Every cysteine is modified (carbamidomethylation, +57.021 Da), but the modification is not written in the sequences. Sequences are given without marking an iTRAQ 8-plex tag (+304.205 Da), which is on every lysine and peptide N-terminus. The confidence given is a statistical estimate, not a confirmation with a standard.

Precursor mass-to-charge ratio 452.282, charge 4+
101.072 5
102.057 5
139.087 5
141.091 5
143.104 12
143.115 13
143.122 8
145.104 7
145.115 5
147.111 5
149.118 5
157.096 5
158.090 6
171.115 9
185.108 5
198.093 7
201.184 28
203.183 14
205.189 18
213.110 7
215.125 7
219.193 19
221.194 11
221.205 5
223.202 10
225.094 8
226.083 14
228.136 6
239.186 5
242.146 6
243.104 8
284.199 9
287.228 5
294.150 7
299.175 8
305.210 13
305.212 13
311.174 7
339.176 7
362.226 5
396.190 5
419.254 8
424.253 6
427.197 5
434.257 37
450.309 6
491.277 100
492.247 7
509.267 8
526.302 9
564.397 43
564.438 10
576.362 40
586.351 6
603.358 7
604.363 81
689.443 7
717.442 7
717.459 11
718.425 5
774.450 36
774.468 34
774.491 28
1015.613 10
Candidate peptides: {"EGLLGLQNLLK": "99%"}
Calculated mass: 1805.1236 Da
Cleavages seen: 7 of 10
Observed mass: 1805.099 Da
Stretches of unproven order: L6-Q7, N8-L9, L10-K11
Annotation: 491.277 = b2+ | 604.363 = b3+ | 564.397 = y2+ | 576.362 = a3+ | 434.257 = b1+ | 774.468 = b5+ | 305.212 = tag ion | 1015.613 = b7+ | 171.115 = internal GL | 284.199 = internal GLL | 299.175 = internal GLQ | 717.442 = b4+ | 228.136 = internal NL | 586.351 = b3-H2O+ | 101.072 = immonium Q

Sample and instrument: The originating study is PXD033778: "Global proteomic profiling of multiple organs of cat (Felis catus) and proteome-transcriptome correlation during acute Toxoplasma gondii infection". The sample comes from Felis catus. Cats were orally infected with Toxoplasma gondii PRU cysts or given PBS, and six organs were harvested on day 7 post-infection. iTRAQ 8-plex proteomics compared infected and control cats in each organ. Sample details: time: 7 days post-infection. Enzyme used for proteolysis: trypsin. Acquisition was done on TripleTOF 5600.